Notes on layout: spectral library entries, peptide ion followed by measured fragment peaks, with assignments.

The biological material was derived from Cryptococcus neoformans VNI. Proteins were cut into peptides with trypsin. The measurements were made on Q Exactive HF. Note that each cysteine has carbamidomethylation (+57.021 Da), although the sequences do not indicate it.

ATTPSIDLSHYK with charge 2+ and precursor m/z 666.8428
1059.541,42 y9
762.376,70 y6
718.130,40
718.066,85
695.335,62
657.836,38 precursor-H2O²⁺
648.831,61
647.350,72 y5
596.266,164
580.799,354 y10²⁺
571.794,422 y10-H2O²⁺
562.789,39
534.725,47
534.266,60 y4
534.224,41
530.276,862 y9²⁺
453.208,190 internal-DLSH
447.234,64 y3
445.174,37
428.286,42
413.202,65 internal-PSID
374.149,116
374.103,38
339.078,76
338.181,603 internal-LSH
310.176,106 y2
263.117,52
260.106,43
256.129,1000 b3-H2O
246.090,229
242.149,51
238.118,55
229.063,53
228.134,77
218.095,549
215.139,112
211.107,82
210.123,93
199.107,53 internal-TP
187.144,306
185.128,38
185.091,113 internal-PS
175.119,167
173.092,246 b2
170.092,422
157.133,40
157.097,41 internal-PS-CO
155.081,197 b2-H2O
147.112,161 y1
145.097,147 a2
136.076,69 imm. Y
129.102,121 y1-H2O
110.071,39 imm. H
104.053,86
101.071,317
88.040,225 imm. D
87.056,96
86.097,218 imm. L/I
84.081,52 imm. K-NH3
84.045,106
74.060,383 imm. T
72.081,116
70.066,223 imm. P
56.050,56
Estimated confidence: very strong

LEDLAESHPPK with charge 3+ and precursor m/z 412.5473
778.747,43
765.390,58 y7
694.351,58 y6
640.359,39
596.262,42
546.960,40
545.659,40
497.254,57 y9²⁺
408.408,40
408.351,35
383.198,41 y7²⁺
358.161,46 b3
341.218,285 y3
340.148,43 b3-H2O
245.077,66 internal-ED
244.165,42 y2
243.134,120 b2
229.118,89 internal-DL
215.139,269 a2
214.198,495
214.186,108
201.123,201 internal-DL-CO
147.113,42 y1
105.206,36
102.055,52 imm. E
94.436,35
86.097,1000 imm. L/I
79.621,41
77.269,34
68.470,33
66.487,35
54.126,34
52.328,34
Estimated confidence: very strong